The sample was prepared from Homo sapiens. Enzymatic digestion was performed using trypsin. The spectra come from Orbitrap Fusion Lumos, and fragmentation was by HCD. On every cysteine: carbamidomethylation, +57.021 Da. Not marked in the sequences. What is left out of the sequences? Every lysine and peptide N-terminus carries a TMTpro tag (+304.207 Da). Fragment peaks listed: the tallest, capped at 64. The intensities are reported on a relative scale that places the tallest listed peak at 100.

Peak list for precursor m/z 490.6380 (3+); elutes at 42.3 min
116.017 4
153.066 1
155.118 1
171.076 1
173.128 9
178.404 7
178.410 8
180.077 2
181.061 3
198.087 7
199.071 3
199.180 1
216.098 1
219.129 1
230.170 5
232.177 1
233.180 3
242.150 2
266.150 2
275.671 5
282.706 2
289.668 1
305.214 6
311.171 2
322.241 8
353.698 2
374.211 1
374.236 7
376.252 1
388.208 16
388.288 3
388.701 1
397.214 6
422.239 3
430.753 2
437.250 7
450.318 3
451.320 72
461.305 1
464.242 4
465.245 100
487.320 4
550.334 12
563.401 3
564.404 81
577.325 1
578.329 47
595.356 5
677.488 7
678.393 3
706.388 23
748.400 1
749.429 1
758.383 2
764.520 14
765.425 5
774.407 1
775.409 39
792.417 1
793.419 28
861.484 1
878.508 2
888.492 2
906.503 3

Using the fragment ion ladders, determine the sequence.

The precursor m/z of 490.6380 at charge 3+ translates to a neutral mass of 1468.892 Da.

In the y series, reading runs from the C-terminus and begins at water plus a proton (19.018):
y1 451.320: +432.302 = K(+304.21)
y2 564.404: +113.084 = L/I
y3 677.488: +113.084 = L/I
y4 764.520: +87.032 = S
Remaining mass between the last y ion and MH+: 705.38 = an unassigned stretch

b ions in order from the N-terminus, measured from a proton (1.007):
b1 465.245: +464.238 = C(+57.02) with the terminal +304.21
b2 578.329: +113.084 = L/I
b3 706.388: +128.059 = Q
b4 793.419: +87.031 = S
b5 906.503: +113.084 = L/I
From the final b ion to the whole peptide (MH+ minus water): 545.39 = maybe K(+304.21) + L/I; order not shown

Calculated mass 1468.893 Da; matched peptide CIQSILK. Telling L from I takes more than these masses.

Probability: 99%
Assigned peaks:
| m/z | ion |
|---|---|
| 465.245 | b1 |
| 564.404 | y2 |
| 451.320 | y1 |
| 578.329 | b2 |
| 775.409 | b4-H2O |
| 793.419 | b4 |
| 706.388 | b3 |
| 764.520 | y4 |
| 550.334 | a2 |
| 677.488 | y3 |
| 198.087 | int QS-H2O |
| 437.250 | a1 |
| 305.214 | tag ion |
| 765.425 | a4 |
| 678.393 | a3 |
| 906.503 | b5 |
| 888.492 | b5-H2O |
| 282.706 | y2++ |
| 242.150 | int IQ |
| 878.508 | a5 |
| 216.098 | int QS |